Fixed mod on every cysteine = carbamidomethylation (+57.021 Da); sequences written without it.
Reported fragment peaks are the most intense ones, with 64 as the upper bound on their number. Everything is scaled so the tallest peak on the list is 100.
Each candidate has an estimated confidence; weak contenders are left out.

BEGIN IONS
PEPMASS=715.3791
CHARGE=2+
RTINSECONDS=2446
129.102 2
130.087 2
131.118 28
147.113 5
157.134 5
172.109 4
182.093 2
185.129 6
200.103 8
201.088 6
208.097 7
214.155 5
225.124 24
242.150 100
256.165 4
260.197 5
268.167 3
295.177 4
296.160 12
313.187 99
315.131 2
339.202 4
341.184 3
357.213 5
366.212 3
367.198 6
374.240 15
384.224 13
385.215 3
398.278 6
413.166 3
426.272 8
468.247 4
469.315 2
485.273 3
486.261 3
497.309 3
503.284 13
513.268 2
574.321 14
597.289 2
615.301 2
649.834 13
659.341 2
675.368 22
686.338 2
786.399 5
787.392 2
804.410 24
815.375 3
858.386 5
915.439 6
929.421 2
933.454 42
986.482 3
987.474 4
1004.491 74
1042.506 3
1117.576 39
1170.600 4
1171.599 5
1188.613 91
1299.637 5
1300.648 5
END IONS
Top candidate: IQALAEETAQ[Deamidated]NLK (highly likely, 90%)
Precursor error: -1.7 ppm
Explained intensity: 88%
Bonds covered: 11 of 12
Protein match: Exocyst complex component 8 (EXOC8, Q8IYI6)
Location: 48-60
Observed mass: 1428.744 Da
Order not fixed by the main ion series: I1-Q2
Labelled peaks:
* 129.102 = y_1-H2O
* 130.087 = y_1-NH3
* 147.113 = y_1
* 157.134 = internal AL-CO
* 172.109 = internal QA-CO
* 185.129 = internal AL
* 200.103 = internal QA
* 201.088 = internal AE
* 214.155 = a_2
* 225.124 = b_2-NH3
* 242.150 = b_2
* 256.165 = internal ALA
* 260.197 = y_2
* 295.177 = b_3-H2O
* 296.160 = b_3-NH3
* 313.187 = b_3
* 315.131 = internal AQ[Deamidated]N
* 357.213 = y_3-NH3
* 374.240 = y_3
* 384.224 = internal QALA
* 398.278 = a_4
* 426.272 = b_4
* 469.315 = a_5
* 485.273 = y_4-H2O
* 486.261 = y_4-NH3
* 497.309 = b_5
* 503.284 = y_4
* 574.321 = y_5
* 649.834 = y_12-H2O++
* 675.368 = y_6
* 786.399 = y_7-H2O
* 787.392 = y_7-NH3
* 804.410 = y_7
* 915.439 = y_8-H2O
* 933.454 = y_8
* 986.482 = y_9-H2O
* 1004.491 = y_9
* 1117.576 = y_10
* 1170.600 = y_11-H2O
* 1171.599 = y_11-H2O M+1
* 1188.613 = y_11
* 1299.637 = y_12-NH3
* 1300.648 = y_12-NH3 M+1

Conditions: Sampled organism(s): Homo sapiens. For digestion, trypsin was used. Fragment ions were generated by HCD.